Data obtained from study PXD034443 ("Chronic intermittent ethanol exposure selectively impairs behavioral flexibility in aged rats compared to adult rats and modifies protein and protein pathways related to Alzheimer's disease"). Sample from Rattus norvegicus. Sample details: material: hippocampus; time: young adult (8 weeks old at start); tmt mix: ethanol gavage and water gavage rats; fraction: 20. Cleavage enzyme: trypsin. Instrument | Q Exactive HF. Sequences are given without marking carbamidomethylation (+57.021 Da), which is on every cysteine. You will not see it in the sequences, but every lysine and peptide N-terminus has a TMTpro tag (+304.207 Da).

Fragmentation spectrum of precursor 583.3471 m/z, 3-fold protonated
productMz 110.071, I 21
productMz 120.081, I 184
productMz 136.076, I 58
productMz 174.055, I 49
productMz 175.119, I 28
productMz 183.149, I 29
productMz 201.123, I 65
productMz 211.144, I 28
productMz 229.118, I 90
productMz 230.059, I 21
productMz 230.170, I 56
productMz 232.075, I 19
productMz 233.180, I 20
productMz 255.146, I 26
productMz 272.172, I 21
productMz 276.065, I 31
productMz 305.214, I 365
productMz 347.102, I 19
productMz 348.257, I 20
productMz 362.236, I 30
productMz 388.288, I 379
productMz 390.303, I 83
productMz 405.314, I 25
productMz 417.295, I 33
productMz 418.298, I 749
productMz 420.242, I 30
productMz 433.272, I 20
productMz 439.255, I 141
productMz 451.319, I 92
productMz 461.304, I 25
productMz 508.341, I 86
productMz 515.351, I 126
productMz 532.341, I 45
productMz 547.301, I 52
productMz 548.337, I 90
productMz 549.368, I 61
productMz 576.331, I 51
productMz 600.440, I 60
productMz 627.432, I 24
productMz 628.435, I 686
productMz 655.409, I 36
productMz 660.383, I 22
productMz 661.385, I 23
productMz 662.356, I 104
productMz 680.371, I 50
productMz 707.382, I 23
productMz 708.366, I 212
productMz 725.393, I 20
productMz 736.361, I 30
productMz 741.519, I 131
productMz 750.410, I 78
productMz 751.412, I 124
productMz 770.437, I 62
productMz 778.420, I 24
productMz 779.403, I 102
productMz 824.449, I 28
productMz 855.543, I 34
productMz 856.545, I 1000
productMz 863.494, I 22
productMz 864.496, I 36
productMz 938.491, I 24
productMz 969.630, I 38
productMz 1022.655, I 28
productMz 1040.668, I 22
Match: LPLLDIACN[Ammonia-loss]K
ID confidence: 75%
Alternatives: another sequence or form (25%)
Interpreted peaks: 183.149 [internal PL-CO], 201.123 [internal LD-CO], 211.144 [internal PL], 229.118 [internal LD], 232.075 [internal AC], 305.214 [whole tag], 390.303 [a1], 418.298 [b1], 439.255 [internal PLLD], 451.319 [y1], 515.351 [b2], 548.337 [y2], 600.440 [a3], 628.435 [b3], 708.366 [y3], 741.519 [b4], 779.403 [y4], 856.545 [b5], 969.630 [b6], 1022.655 [b7-H2O], 1040.668 [b7]